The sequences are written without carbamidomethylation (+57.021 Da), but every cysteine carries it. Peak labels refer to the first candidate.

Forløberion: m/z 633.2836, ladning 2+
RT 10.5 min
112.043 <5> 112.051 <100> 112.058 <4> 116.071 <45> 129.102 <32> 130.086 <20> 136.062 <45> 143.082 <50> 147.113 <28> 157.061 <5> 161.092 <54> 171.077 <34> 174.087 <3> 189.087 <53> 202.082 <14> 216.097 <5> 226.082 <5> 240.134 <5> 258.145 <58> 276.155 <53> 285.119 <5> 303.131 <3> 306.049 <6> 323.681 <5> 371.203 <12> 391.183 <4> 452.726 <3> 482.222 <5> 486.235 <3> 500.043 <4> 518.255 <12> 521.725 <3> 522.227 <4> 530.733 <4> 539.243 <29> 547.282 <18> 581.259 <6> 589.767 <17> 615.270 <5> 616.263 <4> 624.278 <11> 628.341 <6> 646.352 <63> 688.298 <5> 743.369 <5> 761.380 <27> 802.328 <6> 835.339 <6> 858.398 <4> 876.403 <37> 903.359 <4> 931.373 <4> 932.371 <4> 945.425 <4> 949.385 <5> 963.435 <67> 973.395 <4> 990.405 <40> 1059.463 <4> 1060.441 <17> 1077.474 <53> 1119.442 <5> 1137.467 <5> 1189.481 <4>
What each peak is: 147.113 (y1), 276.155 (y2), 391.183 (y3), 547.282 (y4), 646.352 (y5), 323.681 (y5^2), 761.380 (y6), 876.403 (y7), 963.435 (y8), 482.222 (y8^2), 1077.474 (y9), 539.243 (y9^2), 589.767 (y10^2), 189.087 (b2), 303.131 (b3), 990.405 (b9), 1119.442 (b10), 129.102 (y1-H2O), 130.086 (y1-NH3), 258.145 (y2-H2O), 628.341 (y5-H2O), 743.369 (y6-H2O), 858.398 (y7-H2O), 945.425 (y8-H2O), 1059.463 (y9-H2O), 1060.441 (y9-NH3), 530.733 (y9-NH3^2), 581.259 (y10-NH3^2), 171.077 (b2-H2O), 285.119 (b3-H2O), 973.395 (b9-NH3), 161.092 (a2), 624.278 (precursor-H2O^2), 174.087 (int NS-CO), 202.082 (int NS), 216.097 (int TN), 371.203 (int DVR)
Plausible peptides:
* STNSDDVRDEK (prob. 99%)
Modifications: none
Elemental formula: C48H80N16O24
Bond coverage: 10 of 10
From protein: Glucose-6-phosphate 1-dehydrogenase (G6PD, P11413)
Organism: Homo sapiens
Measured neutral mass: 1264.553 Da
Order not fixed by the main ion series: none

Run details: The sample is from Homo sapiens. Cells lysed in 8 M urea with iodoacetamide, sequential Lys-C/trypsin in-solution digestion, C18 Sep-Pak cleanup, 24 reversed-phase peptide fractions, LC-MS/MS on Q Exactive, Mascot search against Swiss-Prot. Experimental condition: run type: fraction series; strain: MHCC97H; material: cells; health: hepatocellular carcinoma; method: Q Exactive, data-dependent LC-MS/MS. Fragmented by HCD.